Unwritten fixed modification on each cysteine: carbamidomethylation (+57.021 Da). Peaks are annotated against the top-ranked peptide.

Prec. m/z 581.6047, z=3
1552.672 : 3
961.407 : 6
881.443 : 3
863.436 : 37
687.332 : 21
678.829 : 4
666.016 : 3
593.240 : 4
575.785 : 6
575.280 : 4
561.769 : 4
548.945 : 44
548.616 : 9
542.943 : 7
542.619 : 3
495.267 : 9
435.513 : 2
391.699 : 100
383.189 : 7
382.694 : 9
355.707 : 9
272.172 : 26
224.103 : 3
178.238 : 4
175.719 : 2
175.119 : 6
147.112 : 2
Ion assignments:
391.70  b6^2+
548.95  precursor-H3PO4^3+
863.44  y9-H3PO4
272.17  y2
687.33  b13-H3PO4^2+
382.69  b6-H2O^2+
495.27  y5-H3PO4
383.19  b6-NH3^2+
961.41  y9
575.79  b10^2+
175.12  y1
593.24  y5
Proposed sequence: QRPREDPAAEPGS(ph)PR - 90%
Molecular formula: C68H112N25O27P; Precursor mass error: +1.5 ppm; Explained intensity: 81%; Cleavages seen: 4 of 14; Observed mass: 1741.792 Da; Order taken from the database: Q1-D6, P7-E10, P11-S13

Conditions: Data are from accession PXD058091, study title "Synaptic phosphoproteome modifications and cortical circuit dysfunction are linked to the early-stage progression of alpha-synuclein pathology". Species: Mus musculus. The sample: strain: C57; material: sensorimotor cortex homogenate; treatment: alpha-synuclein preformed fibrils; time: 3 months post-injection; extract: phosphopeptide enrichment (PolyMAC). Proteins were proteolysed with trypsin. Tandem mass spectra were obtained on Orbitrap Fusion Lumos by means of HCD fragmentation.